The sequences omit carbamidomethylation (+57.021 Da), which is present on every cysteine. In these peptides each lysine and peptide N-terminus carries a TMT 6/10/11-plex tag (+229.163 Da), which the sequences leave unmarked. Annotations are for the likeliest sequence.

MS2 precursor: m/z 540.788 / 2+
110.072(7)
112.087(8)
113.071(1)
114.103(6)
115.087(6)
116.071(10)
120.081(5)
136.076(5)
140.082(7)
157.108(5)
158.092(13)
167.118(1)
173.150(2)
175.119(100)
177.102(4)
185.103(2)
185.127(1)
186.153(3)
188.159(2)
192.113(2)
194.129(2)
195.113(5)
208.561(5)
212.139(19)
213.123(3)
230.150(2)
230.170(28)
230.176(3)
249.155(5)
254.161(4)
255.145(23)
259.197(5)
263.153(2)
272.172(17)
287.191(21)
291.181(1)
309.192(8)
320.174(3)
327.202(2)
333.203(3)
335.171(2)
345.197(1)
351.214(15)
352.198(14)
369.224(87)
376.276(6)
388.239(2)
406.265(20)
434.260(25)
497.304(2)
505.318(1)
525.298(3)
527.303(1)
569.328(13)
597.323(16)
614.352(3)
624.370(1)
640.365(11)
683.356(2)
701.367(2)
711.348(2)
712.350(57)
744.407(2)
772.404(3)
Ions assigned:
mz,ion
175.119,y1 +R
272.172,y2 +P
369.224,y3 +P
287.191,b1 +G
434.260,b2 +F
597.323,b3 +Y
712.350,b4 +D
157.108,y1-H2O
158.092,y1-NH3
254.161,y2-H2O
255.145,y2-NH3
351.214,y3-H2O
352.198,y3-NH3
259.197,a1
406.265,a2
569.328,a3
167.118,internal PP-CO
195.113,internal PP
112.087,imm R-NH3
120.081,imm F
136.076,imm Y
230.170,cleaved tag
Peptide call: GFYDPPR - 0.99
Modified residues: only the fixed ones; Theoretical neutral mass: 1079.5603 Da; Share of listed intensity explained: 76%; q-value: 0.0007; Protein's organism: Homo sapiens; Neutral mass: 1079.561 Da; Order not shown by the fragments: none

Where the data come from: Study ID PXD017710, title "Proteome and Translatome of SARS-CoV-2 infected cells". The sample originates from Homo sapiens. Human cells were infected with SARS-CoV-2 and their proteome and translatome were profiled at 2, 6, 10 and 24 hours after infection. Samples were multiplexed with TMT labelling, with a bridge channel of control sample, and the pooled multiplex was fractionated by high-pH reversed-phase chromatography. enzyme=trypsin. Fragmentation was carried out by HCD, with Q Exactive HF as the instrument.